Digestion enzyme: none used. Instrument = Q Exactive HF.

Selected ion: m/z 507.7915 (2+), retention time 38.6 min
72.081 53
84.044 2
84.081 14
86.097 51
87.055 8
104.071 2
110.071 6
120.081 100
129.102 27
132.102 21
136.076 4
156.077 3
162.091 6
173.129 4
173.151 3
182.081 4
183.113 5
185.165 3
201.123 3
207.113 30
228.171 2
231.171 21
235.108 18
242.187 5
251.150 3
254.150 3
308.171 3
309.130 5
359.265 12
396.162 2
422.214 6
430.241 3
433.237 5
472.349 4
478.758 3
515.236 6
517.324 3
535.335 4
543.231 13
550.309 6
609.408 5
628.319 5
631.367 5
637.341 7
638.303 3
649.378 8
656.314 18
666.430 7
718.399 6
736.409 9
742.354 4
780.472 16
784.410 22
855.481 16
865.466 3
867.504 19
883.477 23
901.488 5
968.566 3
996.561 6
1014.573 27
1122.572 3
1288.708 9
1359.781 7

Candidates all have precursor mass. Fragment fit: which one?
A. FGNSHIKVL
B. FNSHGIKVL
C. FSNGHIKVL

C, i.e. FSNGHIKVL. For the b and y ions, the match counts are 10 for A, 10 for B and 13 for C.

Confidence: 99%
Assignments:
imm. V	72.081
imm. K-NH3	84.081
imm. L/I	86.097
imm. N	87.055
imm. H	110.071
imm. F	120.081
y1	132.102
a2	207.113
internal KV	228.171
y2	231.171
b2	235.108
internal IK	242.187
internal HI	251.150
internal GHI	308.171
internal NGH	309.130
y3	359.265
internal SNGH	396.162
internal NGHI	422.214
b8-H2O²⁺	433.237
y4	472.349
a5	515.236
b5	543.231
y5	609.408
a6	628.319
b6-H2O	638.303
b6	656.314
y6	666.430
y7	780.472
b7	784.410
a8	855.481
b8-H2O	865.466
y8	867.504
b8	883.477
precursor	1014.573